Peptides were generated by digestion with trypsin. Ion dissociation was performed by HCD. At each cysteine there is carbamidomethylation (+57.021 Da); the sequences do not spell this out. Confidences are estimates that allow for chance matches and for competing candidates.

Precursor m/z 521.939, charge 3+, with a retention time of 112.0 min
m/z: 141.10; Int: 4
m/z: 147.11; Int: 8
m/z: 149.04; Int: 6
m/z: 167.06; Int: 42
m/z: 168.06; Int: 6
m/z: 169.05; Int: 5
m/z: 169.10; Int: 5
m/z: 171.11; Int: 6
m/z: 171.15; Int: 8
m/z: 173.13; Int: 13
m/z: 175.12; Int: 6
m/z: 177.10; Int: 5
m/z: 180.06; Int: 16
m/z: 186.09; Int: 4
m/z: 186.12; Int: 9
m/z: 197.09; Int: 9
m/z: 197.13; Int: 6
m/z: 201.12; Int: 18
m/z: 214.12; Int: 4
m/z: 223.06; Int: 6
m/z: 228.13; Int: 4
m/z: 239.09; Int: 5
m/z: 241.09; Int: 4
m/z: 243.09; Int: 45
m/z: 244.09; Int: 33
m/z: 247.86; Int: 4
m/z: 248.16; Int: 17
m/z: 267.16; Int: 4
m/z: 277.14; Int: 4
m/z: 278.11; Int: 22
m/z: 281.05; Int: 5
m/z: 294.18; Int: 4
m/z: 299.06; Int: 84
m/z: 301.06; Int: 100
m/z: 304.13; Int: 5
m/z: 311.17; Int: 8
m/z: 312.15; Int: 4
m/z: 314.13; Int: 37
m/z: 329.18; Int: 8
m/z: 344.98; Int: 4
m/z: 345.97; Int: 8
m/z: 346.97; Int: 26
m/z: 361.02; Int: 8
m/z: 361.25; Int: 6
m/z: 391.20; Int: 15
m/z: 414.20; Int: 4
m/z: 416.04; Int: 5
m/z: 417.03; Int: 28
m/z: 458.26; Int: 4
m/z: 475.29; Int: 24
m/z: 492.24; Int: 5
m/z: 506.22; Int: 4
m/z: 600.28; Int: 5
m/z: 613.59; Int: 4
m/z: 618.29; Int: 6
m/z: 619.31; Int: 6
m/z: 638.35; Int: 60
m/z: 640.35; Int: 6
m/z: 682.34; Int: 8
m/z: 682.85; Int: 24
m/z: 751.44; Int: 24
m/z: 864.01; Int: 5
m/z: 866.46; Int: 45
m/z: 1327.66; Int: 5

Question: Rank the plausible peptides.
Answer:
1. GGELGANVDIYNLTK: confident

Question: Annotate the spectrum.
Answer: [(147.11, "y_1"), (244.09, "b_3"), (248.16, "y_2"), (311.17, "internal NLT-H2O"), (329.18, "internal NLT"), (361.25, "y_3"), (391.20, "internal IYN"), (414.20, "b_5"), (458.26, "y_4-NH3"), (475.29, "y_4"), (492.24, "internal YNLT"), (638.35, "y_5"), (751.44, "y_6"), (866.46, "y_7")]